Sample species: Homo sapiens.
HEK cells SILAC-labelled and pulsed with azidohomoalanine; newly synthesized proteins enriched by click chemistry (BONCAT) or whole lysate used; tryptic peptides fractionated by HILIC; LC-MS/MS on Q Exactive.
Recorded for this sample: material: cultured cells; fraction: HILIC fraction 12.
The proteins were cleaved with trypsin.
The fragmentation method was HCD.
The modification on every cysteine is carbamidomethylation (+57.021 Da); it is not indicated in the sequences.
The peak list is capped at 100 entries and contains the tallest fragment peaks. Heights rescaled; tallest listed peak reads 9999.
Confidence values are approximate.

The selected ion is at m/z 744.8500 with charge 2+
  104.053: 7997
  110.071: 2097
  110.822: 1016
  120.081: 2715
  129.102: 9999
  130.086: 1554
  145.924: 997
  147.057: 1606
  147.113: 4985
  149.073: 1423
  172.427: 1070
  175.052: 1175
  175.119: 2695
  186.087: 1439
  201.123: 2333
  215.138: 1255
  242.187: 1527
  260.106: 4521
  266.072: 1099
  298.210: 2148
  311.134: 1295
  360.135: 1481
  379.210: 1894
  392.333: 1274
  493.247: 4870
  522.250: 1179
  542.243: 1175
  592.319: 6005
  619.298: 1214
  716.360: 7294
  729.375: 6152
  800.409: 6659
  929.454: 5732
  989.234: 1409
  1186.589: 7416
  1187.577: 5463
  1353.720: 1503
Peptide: [+43.0058]-MQGSLEAHVNGFR
Estimated confidence: fairly high
Other contenders: none
Modified residues: carbamylation on the N-terminus | Mass error: -5.7 ppm | Explained intensity: 55% | Bond coverage: 10 of 12 | Species: Homo sapiens | Precursor neutral mass: 1487.685 Da
What each peak is: {"175.119": "y1", "379.210": "y3", "493.247": "y4", "592.319": "y5", "729.375": "y6", "800.409": "y7", "929.454": "y8", "1186.589": "y11", "175.052": "b1", "360.135": "b3", "542.243": "b5-H2O", "147.057": "a1", "186.087": "int(QG)", "201.123": "int(SL)", "104.053": "M immonium", "110.071": "H immonium", "120.081": "F immonium"}